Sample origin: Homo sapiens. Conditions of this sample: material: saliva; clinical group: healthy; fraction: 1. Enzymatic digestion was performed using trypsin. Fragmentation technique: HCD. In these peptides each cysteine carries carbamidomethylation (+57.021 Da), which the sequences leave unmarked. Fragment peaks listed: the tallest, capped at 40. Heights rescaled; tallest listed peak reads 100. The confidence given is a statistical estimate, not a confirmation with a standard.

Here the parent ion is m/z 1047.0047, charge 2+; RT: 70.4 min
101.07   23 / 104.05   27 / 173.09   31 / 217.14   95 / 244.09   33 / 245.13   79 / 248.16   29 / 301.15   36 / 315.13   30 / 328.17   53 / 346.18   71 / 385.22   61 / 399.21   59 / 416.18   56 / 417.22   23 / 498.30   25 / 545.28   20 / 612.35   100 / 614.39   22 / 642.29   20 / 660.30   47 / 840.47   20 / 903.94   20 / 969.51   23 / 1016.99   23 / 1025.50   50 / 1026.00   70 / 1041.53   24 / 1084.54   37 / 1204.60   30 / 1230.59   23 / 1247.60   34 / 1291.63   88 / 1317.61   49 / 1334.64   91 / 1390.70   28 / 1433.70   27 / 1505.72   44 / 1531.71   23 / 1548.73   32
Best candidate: MLTAQDVSYDEARN(deam)LHTK
Confidence: fair
Other contenders: MLTAQDVSYDEAR(cit)NLHTK (speculative)
The fragments leave the site open.
Source protein: Spectrin beta chain, non-erythrocytic 2 (SPTBN2, O15020)
Location: 1298-1315
Species: Homo sapiens
Neutral mass: 2091.995 Da
Annotation for the first candidate:
m/z 101.07: imm. Q
m/z 104.05: imm. M
m/z 173.09: internal TA
m/z 217.14: a_2
m/z 244.09: internal QD
m/z 245.13: b_2
m/z 248.16: y_2
m/z 301.15: internal TAQ
m/z 315.13: internal AQD
m/z 328.17: b_3-18
m/z 346.18: b_3
m/z 385.22: y_3
m/z 399.21: b_4-18
m/z 416.18: internal TAQD
m/z 417.22: b_4
m/z 498.30: y_4
m/z 545.28: b_5
m/z 642.29: b_6-18
m/z 660.30: b_6
m/z 840.47: y_7
m/z 969.51: y_8
m/z 1084.54: y_9
m/z 1247.60: y_10
m/z 1317.61: y_11-17
m/z 1334.64: y_11
m/z 1433.70: y_12
m/z 1531.71: y_13-17
m/z 1548.73: y_13